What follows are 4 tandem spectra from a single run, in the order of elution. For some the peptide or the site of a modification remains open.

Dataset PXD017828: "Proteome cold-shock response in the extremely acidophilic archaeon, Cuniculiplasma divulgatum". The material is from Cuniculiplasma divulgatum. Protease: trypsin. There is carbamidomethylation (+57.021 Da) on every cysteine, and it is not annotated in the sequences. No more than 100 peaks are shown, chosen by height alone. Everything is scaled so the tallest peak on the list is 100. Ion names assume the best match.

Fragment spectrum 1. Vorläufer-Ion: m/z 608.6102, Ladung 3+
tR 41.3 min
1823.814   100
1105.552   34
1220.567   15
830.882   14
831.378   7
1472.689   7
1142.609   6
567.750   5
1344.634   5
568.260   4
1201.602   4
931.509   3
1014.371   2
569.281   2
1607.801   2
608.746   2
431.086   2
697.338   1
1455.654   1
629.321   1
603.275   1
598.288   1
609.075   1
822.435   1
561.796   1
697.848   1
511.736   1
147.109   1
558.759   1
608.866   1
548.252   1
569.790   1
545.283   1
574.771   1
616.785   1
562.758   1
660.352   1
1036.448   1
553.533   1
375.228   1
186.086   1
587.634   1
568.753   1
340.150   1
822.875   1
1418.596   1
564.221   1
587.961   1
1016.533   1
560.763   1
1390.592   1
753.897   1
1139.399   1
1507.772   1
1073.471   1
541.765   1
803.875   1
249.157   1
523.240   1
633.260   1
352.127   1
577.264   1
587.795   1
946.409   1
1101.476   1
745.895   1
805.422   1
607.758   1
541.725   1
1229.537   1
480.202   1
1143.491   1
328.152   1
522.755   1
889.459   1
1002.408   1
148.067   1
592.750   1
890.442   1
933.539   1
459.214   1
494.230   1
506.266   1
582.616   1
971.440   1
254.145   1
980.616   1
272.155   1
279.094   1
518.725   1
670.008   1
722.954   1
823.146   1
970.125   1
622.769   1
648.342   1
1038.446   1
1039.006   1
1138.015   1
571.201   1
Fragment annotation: 523.240 [y8(2+)], 558.759 [y9(2+) +A], 1344.634 [y11 +VE], 1472.689 [y12 +Q], 830.882 [y14(2+) +GM], 352.127 [b3 +YGM], 1455.654 [y12-NH3], 1823.814 [precursor], 831.378 [y14(2+) 13C]
Top candidate: YGMQVEAEREEEEPK, probability 0.60
Measured neutral mass: 1822.809 Da

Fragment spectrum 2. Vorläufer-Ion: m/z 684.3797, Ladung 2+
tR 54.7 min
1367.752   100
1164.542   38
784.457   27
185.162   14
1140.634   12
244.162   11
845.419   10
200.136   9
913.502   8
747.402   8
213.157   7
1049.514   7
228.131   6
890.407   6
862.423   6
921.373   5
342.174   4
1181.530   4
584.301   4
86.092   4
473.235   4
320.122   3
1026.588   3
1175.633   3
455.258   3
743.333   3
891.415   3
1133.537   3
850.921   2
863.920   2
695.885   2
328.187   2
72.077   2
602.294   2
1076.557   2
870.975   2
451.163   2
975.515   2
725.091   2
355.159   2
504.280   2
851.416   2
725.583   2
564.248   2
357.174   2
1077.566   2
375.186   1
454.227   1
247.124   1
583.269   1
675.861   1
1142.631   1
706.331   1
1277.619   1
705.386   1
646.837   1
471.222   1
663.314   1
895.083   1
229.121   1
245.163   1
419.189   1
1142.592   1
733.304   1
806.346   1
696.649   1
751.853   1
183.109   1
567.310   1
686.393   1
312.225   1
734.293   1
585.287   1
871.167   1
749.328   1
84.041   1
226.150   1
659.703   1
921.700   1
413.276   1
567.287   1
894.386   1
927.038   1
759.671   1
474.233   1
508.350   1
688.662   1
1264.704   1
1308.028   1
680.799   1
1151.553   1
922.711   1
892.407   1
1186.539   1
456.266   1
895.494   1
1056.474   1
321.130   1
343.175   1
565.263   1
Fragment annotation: 784.457 [y8], 913.502 [y9 +E], 1026.588 [y10 +L], 1140.634 [y11 +N], 228.131 [b2 +NI], 342.174 [b3 +N], 455.258 [b4 +L], 584.301 [b5 +E], 413.276 [y4-NH3], 895.494 [y9-H2O], 567.287 [b5-NH3], 200.136 [a2], 675.861 [precursor-NH3(2+)], 1367.752 [precursor], 355.159 [internal EPAG], 357.174 [internal NLE], 454.227 [internal NLEP], 567.310 [internal PAGEVL], 343.175 [b3 13C]
Top candidate: NINLEPAGEVLAK, probability 0.90
Calculated monoisotopic mass: 1366.7456 Da
Intensity explained: 47%
Species: Cuniculiplasma divulgatum
Measured neutral mass: 1366.745 Da
Order taken from the database: N1-I2, P6-K13

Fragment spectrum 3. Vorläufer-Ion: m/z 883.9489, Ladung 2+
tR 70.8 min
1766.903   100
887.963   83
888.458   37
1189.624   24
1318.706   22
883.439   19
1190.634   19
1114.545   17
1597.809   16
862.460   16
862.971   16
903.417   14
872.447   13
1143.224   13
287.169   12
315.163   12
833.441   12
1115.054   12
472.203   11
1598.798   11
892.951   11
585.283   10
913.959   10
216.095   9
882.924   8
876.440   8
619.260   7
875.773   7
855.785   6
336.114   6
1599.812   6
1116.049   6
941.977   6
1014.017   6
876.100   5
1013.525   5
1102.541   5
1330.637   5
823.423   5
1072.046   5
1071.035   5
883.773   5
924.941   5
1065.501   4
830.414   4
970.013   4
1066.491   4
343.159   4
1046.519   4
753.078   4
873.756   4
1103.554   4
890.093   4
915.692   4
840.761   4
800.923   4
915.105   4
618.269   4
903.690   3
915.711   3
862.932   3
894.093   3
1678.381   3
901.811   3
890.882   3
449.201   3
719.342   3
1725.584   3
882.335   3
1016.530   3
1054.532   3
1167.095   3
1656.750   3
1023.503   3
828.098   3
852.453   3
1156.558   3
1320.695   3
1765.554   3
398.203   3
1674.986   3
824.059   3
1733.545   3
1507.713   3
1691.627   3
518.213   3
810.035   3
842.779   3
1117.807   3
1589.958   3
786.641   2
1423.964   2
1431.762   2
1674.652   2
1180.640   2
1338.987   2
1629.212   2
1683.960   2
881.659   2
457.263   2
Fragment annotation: 852.453 [y7], 1023.503 [y9 +GN], 1318.706 [y12 +PVV], 1431.762 [y13 +I], 336.114 [b3 +GYD], 449.201 [b4 +I]
Top candidate: GYDIPVVGNIFSTQEK, probability 0.90
Calculated monoisotopic mass: 1765.8887 Da
Intensity explained: 5%
Species: Cuniculiplasma divulgatum
Measured neutral mass: 1765.883 Da
Order taken from the database: G1-D3, P5-V7, G8-N9, I10-K16

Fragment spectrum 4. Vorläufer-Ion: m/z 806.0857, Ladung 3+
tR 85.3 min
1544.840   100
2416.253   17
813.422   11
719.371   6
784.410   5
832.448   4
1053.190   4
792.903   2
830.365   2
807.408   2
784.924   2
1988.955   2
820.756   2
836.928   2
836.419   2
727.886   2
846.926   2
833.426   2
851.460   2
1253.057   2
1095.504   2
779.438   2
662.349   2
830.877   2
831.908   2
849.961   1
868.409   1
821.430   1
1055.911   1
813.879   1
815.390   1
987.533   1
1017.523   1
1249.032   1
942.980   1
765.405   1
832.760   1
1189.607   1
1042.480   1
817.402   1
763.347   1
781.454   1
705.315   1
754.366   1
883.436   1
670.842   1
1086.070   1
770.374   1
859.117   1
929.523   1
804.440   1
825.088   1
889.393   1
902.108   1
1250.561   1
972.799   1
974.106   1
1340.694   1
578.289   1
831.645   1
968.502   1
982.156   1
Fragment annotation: 662.349 [y7], 719.371 [y8 +G], 832.448 [y9 +I], 781.454 [b8], 1340.694 [b13], 1086.070 [y21-H2O(2+)], 2416.253 [precursor]
Top candidate: GVANLVNIFDPEAIMIGGGLSNSK, probability 0.60
Measured neutral mass: 2415.235 Da